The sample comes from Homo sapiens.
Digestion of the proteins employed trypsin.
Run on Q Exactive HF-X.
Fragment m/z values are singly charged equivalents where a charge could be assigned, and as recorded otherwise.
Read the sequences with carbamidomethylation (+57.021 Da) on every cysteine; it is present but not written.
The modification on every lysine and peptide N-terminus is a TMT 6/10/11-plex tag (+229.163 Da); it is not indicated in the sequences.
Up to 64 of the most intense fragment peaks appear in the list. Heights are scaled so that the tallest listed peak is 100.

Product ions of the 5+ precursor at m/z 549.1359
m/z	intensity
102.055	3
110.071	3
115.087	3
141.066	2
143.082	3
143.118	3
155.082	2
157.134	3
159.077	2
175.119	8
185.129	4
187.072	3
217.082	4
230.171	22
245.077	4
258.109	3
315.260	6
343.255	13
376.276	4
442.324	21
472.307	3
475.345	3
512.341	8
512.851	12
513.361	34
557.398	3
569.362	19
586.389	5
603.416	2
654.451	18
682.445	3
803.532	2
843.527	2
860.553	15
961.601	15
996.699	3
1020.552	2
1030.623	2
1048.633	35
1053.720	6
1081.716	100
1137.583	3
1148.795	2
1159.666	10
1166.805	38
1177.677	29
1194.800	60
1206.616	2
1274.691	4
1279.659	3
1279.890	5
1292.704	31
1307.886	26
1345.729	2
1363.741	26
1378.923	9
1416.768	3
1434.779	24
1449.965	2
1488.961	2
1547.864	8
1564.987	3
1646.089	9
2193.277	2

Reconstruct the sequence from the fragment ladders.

A precursor at m/z 549.1359 with charge 5+ means a neutral mass of 2740.643 Da.

y series (read from the C-terminus; start 19.018, water plus a proton):
y1 175.119: +156.101 = R
y3 603.416: +428.297 = a gap consistent with A + K(+229.16)
y5 803.532: +200.116 = a gap consistent with L/I + S, or T + V
y6 860.553: +57.021 = G
y7 961.601: +101.048 = T
y8 1048.633: +87.032 = S
y9 1177.677: +129.044 = E
y10 1292.704: +115.027 = D
y11 1363.741: +71.037 = A
y12 1434.779: +71.038 = A
y13 1547.864: +113.085 = L/I
From the last y ion to the intact peptide (MH+): 1193.79 = a stretch of undetermined residues

Here is the b series, read from the N-terminus and starting from a proton (1.007):
b1 343.255: +342.248 = L/I with the terminal +229.16
b2 442.324: +99.069 = V
b3 513.361: +71.037 = A
b(n) 1081.716: +568.355 = a stretch of undetermined residues
b(n) 1194.800: +113.084 = L/I
b(n) 1307.886: +113.086 = L/I
b(n) 1378.923: +71.037 = A
b(n) 1449.965: +71.042 = A
b(n) 1564.987: +115.022 = D

Together the steps give LVA[568.355]LLAADESTG[200.116][428.297]R, with each open stretch written as its mass. Mass does not tell L from I, so L stands for either.

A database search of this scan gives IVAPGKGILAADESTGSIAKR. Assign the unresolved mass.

Gap 568.355 -> PGK[TMT6plex]G (568.354)
Gap 200.116 -> SI (200.116)
Gap 428.297 -> AK[TMT6plex] (428.295)
Whole peptide: calculated 2740.642 Da, measured 2740.643.

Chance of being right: 0.99
Ions assigned:
| m/z | ion |
|---|---|
| 1081.716 | b7 |
| 1194.800 | b8 |
| 1166.805 | a8 |
| 1048.633 | y8 |
| 513.361 | b3 |
| 1292.704 | y10 |
| 1177.677 | y9 |
| 1363.741 | y11 |
| 1307.886 | b9 |
| 1434.779 | y12 |
| 230.171 | whole tag |
| 442.324 | b2 |
| 569.362 | int. PGKG |
| 654.451 | b9²⁺ |
| 860.553 | y6 |
| 961.601 | y7 |
| 343.255 | b1 |
| 512.851 | b6²⁺ |
| 1159.666 | y9-H2O |
| 1378.923 | b10 |
| 512.341 | int. PGK |
| 1547.864 | y13 |
| 175.119 | y1 |
| 1053.720 | a7 |
| 315.260 | a1 |
| 586.389 | y3-NH3 |
| 1279.890 | a9 |
| 245.077 | int. DE |
| 217.082 | int. ES |
| 185.129 | int. LA |
| 1274.691 | y10-H2O |
| 187.072 | int. AD |
| 143.082 | int. AA |
| 115.087 | int. AA-CO |
| 1564.987 | b12 |
| 157.134 | int. LA-CO |
| 258.109 | int. AAD |
| 682.445 | int. PGKGI |
| 472.307 | int. GKG |
| 102.055 | imm(E) |
| 1416.768 | y12-H2O |
| 1449.965 | b11 |
| 803.532 | y5 |
| 1345.729 | y11-H2O |
| 2193.277 | b19-NH3 |
| 843.527 | y6-NH3 |
| 603.416 | y3 |
| 159.077 | int. TG |
| 141.066 | int. TG-H2O |
| 1030.623 | y8-H2O |
| 155.082 | int. PG |